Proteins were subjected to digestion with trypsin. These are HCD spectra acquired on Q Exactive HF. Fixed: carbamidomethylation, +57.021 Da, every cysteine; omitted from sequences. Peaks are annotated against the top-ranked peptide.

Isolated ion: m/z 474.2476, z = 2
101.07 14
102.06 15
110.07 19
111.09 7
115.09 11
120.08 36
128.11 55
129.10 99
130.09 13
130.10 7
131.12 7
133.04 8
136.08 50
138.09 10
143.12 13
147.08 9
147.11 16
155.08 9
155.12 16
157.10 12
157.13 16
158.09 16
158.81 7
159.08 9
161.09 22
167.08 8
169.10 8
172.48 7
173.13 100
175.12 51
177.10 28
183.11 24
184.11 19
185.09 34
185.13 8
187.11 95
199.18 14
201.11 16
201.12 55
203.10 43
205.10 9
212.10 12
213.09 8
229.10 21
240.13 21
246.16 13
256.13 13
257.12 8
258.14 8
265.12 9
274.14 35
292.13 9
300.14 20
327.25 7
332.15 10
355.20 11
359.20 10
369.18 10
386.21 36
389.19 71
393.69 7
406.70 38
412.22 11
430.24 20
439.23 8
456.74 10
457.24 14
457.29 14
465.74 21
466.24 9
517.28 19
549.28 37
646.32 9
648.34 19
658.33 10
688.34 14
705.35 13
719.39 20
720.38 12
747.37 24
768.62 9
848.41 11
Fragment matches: {"imm. E": 102.06, "y2": 161.09, "a2": 173.13, "b2-H2O": 183.11, "b2": 201.12, "y3": 292.13, "int PMA": 300.14, "int TTE": 332.15, "int EKP": 355.20, "y4": 389.19, "y5": 517.28, "y6": 646.32, "y7": 747.37}
Peptide: VTTEKPMAA, very strong, 99%
Modified residues: none; Calculated monoisotopic mass: 946.4794 Da; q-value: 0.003; Cleavage: one end was not made by the enzyme; Order not shown by the fragments: V1-T2